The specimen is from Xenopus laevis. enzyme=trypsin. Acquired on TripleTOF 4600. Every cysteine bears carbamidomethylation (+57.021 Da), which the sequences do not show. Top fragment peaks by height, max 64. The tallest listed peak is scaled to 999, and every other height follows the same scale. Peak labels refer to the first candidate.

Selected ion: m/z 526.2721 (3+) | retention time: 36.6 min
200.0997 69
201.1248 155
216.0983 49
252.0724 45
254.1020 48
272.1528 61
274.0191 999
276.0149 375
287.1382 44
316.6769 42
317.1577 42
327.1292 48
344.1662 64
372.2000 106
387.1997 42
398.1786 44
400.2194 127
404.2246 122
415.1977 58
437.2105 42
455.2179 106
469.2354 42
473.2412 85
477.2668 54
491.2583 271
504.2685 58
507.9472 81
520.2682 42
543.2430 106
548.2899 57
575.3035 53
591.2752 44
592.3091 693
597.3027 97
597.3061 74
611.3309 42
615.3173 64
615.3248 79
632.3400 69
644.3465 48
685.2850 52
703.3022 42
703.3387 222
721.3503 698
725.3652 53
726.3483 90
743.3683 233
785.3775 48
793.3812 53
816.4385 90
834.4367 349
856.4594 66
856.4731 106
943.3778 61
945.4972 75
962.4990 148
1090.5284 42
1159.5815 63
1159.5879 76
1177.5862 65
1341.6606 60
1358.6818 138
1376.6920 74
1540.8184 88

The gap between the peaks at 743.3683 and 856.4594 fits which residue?
The observed gap, 113.0911, agrees with the residue mass of leucine or isoleucine (L/I), 113.0841.

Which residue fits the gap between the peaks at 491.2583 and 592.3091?
The residue matching the gap of 101.0508 is threonine (T), residue mass 101.0477.

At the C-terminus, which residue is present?
Residue: arginine (R).

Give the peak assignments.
{"y3 +TQR": 404.22, "y4 +S": 491.26, "y5 +T": 592.31, "y6 +E": 721.35, "y7 +L": 834.44, "y8 +Q": 962.50, "y10 +SQ": 1177.59, "y12 +AQ": 1376.69, "b2 +TV": 201.12, "b4 +AQ": 400.22, "b6 +SQ": 615.32, "b7 +Q": 743.37, "b8 +L": 856.46, "y3-NH3": 387.20, "y4-H2O": 473.24, "y6-H2O": 703.34, "y7-H2O": 816.44, "y10-H2O": 1159.58, "y12-H2O": 1358.68, "b5-H2O": 469.24, "b6-H2O": 597.30, "b7-H2O": 725.37, "b7-NH3": 726.35, "parent-H2O+++": 520.27, "internal-QS": 216.10, "internal-AQS": 287.14, "internal-AQSQ": 415.20}

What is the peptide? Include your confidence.
TVAQSQQLETSTQR
Confidence: secure, 99%

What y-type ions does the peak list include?
y3, y4, y5, y6, y7, y8, y10 and y12.

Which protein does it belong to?
Replication factor C subunit 3 (rfc3.L, Q4QQP4), residues 114 to 127.

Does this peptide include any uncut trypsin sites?
No site was missed.